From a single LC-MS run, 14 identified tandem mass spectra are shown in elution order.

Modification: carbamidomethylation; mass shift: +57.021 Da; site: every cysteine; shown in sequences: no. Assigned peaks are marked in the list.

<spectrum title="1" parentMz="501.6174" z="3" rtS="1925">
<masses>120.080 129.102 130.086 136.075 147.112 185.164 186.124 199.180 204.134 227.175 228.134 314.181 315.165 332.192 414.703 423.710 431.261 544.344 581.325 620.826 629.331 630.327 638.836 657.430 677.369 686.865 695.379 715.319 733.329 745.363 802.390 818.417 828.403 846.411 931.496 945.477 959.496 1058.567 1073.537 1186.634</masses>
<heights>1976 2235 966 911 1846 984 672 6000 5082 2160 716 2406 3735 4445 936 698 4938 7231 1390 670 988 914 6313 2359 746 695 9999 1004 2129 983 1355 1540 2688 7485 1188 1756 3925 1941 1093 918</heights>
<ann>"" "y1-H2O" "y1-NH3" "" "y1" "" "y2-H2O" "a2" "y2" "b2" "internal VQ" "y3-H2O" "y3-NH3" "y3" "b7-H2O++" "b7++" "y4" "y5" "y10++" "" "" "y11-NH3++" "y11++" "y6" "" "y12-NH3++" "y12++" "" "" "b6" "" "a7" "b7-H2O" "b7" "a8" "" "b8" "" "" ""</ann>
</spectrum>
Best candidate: ILDRCSTILVQGK (almost certain, 99%)
Mass error: +1.1 ppm
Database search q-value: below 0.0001

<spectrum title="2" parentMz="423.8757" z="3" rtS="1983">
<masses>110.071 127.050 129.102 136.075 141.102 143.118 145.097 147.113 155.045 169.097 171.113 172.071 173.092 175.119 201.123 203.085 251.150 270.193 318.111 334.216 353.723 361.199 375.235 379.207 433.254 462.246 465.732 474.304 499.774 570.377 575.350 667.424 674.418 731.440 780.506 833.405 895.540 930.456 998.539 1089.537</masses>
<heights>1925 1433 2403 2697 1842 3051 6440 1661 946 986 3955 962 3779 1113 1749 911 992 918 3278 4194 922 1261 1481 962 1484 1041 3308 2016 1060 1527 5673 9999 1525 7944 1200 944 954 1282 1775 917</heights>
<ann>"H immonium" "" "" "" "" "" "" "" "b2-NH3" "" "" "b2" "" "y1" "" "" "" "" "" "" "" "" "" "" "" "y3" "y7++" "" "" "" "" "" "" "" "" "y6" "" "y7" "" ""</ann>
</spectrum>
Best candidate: GNPAPSFHWTR (highly likely, 90%)
Mass error: +0.2 ppm
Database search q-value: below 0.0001

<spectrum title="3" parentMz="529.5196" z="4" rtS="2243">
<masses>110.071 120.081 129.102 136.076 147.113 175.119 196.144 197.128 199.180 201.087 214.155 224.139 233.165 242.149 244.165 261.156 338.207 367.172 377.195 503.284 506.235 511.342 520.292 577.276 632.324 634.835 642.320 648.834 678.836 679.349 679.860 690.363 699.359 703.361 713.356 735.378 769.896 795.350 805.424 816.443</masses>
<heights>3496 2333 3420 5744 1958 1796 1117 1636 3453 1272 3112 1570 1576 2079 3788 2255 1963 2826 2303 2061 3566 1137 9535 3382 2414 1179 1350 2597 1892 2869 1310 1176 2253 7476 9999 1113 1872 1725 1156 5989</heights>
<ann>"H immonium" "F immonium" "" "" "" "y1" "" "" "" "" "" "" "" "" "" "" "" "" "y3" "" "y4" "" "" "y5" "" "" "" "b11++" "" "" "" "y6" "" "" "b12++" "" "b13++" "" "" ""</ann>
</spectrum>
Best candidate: THFRTPRPMTAELAEAMR (highly likely, 90%)
Mass error: -1.0 ppm
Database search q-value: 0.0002
Organism: Mus musculus
Further peaks fit a co-eluting peptide: QLIAELENK/2 at m/z 529.30, with y1 147.113, b2 242.149, y2 261.156, y4 503.284, y5 632.324, y6 703.361, y7 816.443

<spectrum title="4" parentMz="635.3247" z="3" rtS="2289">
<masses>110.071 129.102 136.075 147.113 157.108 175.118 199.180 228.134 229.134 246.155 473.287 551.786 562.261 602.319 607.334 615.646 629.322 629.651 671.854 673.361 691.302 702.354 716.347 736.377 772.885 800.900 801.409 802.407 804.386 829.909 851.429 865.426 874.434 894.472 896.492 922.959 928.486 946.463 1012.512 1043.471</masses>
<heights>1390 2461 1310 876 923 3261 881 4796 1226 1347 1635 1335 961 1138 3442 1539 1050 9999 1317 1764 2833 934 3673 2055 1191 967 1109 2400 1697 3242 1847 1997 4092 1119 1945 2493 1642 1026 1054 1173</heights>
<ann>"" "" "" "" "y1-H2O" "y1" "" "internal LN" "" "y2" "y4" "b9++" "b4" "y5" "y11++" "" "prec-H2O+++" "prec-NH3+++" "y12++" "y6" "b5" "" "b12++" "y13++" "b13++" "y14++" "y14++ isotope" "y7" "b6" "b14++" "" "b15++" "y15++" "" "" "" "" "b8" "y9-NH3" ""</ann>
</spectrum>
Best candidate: RFEEELAAREAELNAR (almost certain, 99%)
Mass error: -1.3 ppm
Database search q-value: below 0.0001
Organism: Mus musculus

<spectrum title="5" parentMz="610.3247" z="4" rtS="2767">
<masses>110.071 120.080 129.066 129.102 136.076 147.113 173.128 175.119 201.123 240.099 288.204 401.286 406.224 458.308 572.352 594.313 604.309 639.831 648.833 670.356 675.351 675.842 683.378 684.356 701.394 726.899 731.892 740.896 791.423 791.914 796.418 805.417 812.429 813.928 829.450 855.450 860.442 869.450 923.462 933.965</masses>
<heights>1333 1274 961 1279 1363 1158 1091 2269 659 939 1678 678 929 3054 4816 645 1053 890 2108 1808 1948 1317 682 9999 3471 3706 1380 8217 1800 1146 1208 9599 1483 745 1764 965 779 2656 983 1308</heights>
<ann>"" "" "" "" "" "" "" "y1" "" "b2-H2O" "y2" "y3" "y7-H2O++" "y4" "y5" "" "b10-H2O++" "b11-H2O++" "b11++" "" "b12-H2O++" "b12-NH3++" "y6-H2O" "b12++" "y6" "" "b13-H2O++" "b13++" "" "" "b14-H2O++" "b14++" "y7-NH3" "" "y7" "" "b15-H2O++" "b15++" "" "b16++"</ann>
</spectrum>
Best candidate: EQIRDLAERNAALEQENGLLR (almost certain, 99%)
Mass error: +1.0 ppm
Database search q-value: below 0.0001
Organism: Mus musculus

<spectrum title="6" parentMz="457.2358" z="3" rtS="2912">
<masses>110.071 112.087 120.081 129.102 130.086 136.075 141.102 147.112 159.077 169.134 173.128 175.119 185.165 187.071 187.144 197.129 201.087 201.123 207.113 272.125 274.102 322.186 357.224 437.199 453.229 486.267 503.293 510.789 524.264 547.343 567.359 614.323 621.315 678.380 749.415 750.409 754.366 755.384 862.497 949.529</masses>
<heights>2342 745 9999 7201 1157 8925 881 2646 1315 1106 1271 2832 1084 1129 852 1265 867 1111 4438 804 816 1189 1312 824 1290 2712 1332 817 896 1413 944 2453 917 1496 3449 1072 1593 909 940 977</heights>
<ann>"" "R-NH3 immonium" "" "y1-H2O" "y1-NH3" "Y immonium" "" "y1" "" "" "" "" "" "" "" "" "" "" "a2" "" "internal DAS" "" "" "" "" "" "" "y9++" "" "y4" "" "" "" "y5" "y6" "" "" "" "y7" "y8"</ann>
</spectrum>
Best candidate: AYDASLAMLMRK (almost certain, 99%)
Mass error: -2.8 ppm
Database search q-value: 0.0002

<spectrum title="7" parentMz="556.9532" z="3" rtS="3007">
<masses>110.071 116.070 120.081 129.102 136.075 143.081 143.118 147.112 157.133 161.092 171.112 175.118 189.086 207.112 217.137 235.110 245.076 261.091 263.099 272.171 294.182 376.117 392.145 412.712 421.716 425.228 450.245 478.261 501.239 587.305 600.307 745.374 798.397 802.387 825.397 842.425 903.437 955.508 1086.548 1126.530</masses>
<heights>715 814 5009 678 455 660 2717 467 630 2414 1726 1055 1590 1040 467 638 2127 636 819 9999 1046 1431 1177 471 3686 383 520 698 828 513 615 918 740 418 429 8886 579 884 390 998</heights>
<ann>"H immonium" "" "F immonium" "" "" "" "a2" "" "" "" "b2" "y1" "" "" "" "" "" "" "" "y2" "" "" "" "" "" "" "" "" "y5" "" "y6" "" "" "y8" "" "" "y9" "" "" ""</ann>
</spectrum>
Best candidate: GLTPLFHTAMVGGDPR (highly likely, 90%)
Mass error: -4.5 ppm
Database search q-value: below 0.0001

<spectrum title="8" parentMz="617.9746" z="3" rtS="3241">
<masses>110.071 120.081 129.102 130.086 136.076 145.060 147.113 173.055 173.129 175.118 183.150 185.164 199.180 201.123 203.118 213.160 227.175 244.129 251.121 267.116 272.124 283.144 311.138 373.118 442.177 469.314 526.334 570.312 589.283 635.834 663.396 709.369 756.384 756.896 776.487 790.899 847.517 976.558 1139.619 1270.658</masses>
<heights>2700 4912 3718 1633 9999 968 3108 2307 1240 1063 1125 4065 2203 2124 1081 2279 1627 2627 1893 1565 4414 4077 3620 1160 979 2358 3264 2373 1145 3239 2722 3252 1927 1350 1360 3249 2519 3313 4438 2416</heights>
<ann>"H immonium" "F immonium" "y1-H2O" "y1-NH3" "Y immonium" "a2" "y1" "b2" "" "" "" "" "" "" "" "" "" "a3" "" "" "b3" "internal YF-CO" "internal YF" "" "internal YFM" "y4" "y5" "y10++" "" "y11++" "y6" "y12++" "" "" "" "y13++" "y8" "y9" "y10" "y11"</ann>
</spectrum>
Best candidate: DGVYFMYEALHGPPKK (almost certain, 99%)
Mass error: -0.3 ppm
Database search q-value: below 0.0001

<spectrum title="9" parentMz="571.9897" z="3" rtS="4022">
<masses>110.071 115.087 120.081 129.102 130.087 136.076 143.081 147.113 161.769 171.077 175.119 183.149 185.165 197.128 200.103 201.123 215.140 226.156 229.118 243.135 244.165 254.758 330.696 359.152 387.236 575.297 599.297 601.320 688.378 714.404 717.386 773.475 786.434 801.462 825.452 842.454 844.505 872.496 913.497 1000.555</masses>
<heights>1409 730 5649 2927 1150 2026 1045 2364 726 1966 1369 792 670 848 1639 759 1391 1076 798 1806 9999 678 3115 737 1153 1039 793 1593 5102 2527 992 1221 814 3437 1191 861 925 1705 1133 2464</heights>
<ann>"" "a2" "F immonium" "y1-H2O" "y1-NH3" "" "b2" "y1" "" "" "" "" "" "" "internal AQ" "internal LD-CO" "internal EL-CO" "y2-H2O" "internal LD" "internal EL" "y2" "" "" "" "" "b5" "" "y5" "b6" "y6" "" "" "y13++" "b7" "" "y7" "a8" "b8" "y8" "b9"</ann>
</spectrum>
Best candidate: AAFRELIAQLELDPK (almost certain, 99%)
Mass error: +0.7 ppm
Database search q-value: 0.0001

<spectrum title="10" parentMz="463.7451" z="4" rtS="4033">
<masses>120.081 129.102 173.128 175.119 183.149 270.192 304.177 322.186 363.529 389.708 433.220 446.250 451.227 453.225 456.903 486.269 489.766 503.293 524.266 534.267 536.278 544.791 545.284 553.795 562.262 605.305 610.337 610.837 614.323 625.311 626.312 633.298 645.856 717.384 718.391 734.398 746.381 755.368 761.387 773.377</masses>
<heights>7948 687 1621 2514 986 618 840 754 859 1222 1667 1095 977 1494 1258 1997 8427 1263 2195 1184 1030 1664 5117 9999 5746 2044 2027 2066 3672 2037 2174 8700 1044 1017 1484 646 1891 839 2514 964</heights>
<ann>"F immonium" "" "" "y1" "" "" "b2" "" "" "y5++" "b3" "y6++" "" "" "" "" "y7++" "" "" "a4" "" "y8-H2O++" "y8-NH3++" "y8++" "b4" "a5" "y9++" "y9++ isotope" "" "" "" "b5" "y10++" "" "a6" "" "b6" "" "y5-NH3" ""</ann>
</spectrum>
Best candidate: RFEEALQSIFNRWR (almost certain, 99%)
Mass error: -1.5 ppm
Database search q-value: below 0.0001
Organism: Mus musculus
Further peaks fit a co-eluting peptide: RISEQFTAMFR/3 at m/z 462.57, with b2 270.192, y2 322.186, y3 453.225, b4 486.269, y4 524.266, b5 614.323, y5 625.311

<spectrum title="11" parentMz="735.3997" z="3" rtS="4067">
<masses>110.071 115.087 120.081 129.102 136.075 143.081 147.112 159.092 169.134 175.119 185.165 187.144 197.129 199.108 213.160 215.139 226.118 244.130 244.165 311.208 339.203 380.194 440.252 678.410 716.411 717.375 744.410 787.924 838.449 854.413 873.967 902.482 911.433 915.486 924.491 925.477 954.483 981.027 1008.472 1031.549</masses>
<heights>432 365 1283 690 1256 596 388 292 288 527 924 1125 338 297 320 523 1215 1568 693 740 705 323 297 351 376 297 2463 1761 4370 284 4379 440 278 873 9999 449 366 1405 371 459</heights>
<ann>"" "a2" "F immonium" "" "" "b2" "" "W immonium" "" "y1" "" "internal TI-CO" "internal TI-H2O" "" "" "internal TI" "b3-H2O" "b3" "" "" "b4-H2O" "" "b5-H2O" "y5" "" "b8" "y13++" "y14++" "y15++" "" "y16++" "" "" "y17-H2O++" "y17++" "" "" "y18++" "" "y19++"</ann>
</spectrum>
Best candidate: AATITATSPGALWGLDRVTFR (highly likely, 90%)
Mass error: +1.1 ppm
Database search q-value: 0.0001

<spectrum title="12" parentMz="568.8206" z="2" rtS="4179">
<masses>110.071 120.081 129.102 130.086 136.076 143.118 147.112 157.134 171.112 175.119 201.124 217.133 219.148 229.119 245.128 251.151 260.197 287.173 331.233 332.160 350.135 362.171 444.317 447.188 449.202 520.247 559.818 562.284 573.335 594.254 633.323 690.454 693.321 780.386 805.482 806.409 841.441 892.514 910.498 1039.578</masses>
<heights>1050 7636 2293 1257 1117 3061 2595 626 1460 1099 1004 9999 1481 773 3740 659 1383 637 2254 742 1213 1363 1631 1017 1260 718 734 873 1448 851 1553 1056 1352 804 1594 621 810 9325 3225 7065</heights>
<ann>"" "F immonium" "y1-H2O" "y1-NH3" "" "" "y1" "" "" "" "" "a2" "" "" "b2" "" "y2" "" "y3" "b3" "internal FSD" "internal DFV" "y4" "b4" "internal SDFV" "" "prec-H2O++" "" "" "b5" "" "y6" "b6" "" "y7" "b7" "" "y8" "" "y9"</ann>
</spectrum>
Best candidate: PFSDFVLALK (almost certain, 99%)
Mass error: -1.0 ppm
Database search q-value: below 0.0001
Organism: Mus musculus

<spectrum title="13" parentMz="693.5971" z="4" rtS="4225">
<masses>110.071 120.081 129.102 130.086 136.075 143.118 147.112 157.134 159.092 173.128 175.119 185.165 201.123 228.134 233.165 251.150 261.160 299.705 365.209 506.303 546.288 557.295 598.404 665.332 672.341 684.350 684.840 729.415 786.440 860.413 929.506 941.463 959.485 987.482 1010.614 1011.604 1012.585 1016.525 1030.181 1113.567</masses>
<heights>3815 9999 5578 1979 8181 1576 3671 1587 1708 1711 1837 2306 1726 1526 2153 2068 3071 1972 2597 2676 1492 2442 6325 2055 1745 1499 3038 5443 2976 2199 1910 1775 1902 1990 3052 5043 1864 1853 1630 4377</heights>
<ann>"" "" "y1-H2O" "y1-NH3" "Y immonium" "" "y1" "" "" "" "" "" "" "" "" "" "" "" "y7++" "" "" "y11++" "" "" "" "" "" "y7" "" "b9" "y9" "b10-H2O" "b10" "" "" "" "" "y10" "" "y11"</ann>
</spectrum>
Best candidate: GDGPYSLVAVINSAQDAPSEAPTEVGVK (highly likely, 90%)
Mass error: -2.5 ppm
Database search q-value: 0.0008

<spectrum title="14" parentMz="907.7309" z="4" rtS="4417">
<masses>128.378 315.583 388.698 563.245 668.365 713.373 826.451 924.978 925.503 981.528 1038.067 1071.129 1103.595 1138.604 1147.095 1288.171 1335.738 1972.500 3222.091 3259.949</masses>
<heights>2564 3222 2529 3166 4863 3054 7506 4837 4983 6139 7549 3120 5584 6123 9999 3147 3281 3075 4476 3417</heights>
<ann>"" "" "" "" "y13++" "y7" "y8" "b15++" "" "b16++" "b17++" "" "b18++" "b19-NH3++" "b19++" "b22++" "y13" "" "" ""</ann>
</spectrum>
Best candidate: YRRNELFLDVLESVNLLMSPQGQVLSAHVSGR (highly likely, 90%)
Mass error: -1.3 ppm
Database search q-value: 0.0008

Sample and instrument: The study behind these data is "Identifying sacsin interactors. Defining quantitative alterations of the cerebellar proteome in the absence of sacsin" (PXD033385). Organisms in this study: Homo sapiens and Mus musculus. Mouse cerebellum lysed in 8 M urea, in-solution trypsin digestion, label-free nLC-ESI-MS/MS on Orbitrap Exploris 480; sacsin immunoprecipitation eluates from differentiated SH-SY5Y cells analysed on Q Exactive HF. Sample details: strain: C57BL/6; material: cerebellum; genotype: wild type; extract: whole tissue lysate (8 M urea); method: Orbitrap Exploris 480. The peptides come from proteins digested with trypsin. Fragmentation = HCD.